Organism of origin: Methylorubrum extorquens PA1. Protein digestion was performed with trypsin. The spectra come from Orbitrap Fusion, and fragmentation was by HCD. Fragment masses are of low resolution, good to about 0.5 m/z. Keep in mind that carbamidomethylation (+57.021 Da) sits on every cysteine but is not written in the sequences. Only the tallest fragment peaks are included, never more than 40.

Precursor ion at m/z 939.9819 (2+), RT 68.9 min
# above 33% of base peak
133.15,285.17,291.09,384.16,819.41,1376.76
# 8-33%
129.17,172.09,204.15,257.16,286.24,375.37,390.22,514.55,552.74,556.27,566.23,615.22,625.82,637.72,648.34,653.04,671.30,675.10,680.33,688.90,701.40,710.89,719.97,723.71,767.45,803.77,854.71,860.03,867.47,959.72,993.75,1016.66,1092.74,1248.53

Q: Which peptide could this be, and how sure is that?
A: NGIVYTLDRTDGALVSAN, 99%

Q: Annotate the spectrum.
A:
133.15 → y1
172.09 → b2
204.15 → y2
257.16 → a3
285.17 → b3
291.09 → y3
384.16 → b4
390.22 → y4
556.27 → y6-H2O
648.34 → b6
688.90 → b13^2
854.71 → y16^2
1248.53 → b11
1376.76 → b13